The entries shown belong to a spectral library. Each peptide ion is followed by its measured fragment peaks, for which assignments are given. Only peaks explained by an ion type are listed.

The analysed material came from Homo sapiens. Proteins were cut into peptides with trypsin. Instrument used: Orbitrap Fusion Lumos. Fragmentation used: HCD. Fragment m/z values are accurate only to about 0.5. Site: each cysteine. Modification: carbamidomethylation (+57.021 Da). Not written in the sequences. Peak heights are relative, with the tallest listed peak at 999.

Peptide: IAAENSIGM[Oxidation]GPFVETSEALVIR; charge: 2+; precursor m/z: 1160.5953
175.03 183 y1
185.13 195 b2
288.20 308 y2
385.04 127 b4
387.38 227 y3
500.30 132 y4
568.19 217 b6-H2O
571.32 218 y5
681.28 124 b7-H2O
700.37 111 y6
756.29 113 b8
787.35 121 y7
888.49 259 y8
889.43 157 y8 M+1
1017.52 496 y9
1018.52 309 y9 M+1
1116.68 242 y10
1360.76 452 y12
1417.72 999 y13
1418.77 791 y13 M+1
1564.82 121 y14
1621.79 704 y15
1622.81 756 y15 M+1
Confidence: firm, 99%

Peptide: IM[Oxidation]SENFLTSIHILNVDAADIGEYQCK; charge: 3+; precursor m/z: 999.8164
261.09 992 b2
289.13 270 y2-H2O
307.14 559 y2
348.12 299 b3
418.21 304 y3-NH3
477.28 452 b4
574.20 284 b5-NH3
591.29 281 b5
598.24 719 y4
645.45 271 b11^2
727.38 273 y5
738.31 325 b6
784.26 999 y6
785.36 394 y6 M+1
897.41 850 y7
898.39 300 y7 M+1
923.56 473 y16^2
980.44 294 y17^2
1012.43 630 y8
1074.26 659 y19^2
1083.44 590 y9
1130.96 778 y20^2
1154.56 782 y10
1155.62 468 y10 M+1
1204.37 548 y21^2
1261.38 569 y22^2
1269.53 802 y11
1270.58 794 y11 M+1
1316.84 296 y23-H2O^2
1368.83 809 y24^2 or y12
1482.61 449 y13
1483.61 397 y13 M+1
1595.74 594 y14
1596.77 603 y14 M+1
Confidence: firm, 99%